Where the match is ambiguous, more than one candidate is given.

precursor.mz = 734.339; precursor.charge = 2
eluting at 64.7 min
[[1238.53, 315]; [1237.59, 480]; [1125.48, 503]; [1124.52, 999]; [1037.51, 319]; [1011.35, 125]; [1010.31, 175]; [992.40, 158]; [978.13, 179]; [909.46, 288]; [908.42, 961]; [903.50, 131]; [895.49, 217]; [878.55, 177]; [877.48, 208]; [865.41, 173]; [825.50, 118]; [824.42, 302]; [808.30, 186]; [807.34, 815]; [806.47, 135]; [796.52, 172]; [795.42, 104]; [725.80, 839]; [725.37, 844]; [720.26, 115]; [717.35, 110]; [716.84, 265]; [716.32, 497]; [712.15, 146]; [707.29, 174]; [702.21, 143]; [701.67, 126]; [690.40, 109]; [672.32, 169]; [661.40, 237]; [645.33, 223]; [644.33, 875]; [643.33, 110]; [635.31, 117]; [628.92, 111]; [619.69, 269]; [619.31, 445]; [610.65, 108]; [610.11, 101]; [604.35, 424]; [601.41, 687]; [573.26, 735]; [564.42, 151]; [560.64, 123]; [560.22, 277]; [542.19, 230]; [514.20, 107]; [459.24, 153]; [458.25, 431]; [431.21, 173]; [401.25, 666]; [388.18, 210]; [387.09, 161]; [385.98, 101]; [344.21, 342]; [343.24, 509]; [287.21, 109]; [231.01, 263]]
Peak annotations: 343.24 -> y3; 458.25 -> y4; 573.26 -> y5; 644.33 -> y6; 807.34 -> y7; 908.42 -> y8; 1037.51 -> y9; 1124.52 -> y10; 1237.59 -> y11; 619.31 -> y11++; 231.01 -> b2; 431.21 -> b4; 560.22 -> b5; 661.40 -> b6; 824.42 -> b7; 895.49 -> b8; 1010.31 -> b9; 542.19 -> b5-H2O; 643.33 -> b6-H2O; 806.47 -> b7-H2O; 877.48 -> b8-H2O; 992.40 -> b9-H2O; 725.37 -> p-H2O++; 459.24 -> y4 isotope; 645.33 -> y6 isotope; 808.30 -> y7 isotope; 825.50 -> b7 isotope; 909.46 -> y8 isotope; 1011.35 -> b9 isotope; 1238.53 -> y11 isotope
Candidates, best first:
* MVLSETYADDPAR [0.99]
PTMs: none; Elemental formula: C62H98N16O23S; Monoisotopic mass: 1466.6711 Da; Intensity explained: 59%; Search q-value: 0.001; Source protein: Uncharacterized protein (AB1Y20_012059, A0AB34IME0); Protein positions: 74-86; Species: Prymnesium parvum; Measured neutral mass: 1466.663 Da

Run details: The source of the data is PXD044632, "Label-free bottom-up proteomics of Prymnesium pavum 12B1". The sample is from Prymnesium parvum. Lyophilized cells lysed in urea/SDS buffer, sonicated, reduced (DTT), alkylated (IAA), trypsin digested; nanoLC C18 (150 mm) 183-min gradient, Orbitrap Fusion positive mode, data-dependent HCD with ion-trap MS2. Sample details: strain: 12B1; material: lyophilized cell pellet; extract: tryptic peptides (urea/SDS lysate). Digestion protease: trypsin. Acquisition: CID on Orbitrap Fusion. Fragment m/z values are accurate only to about 0.5.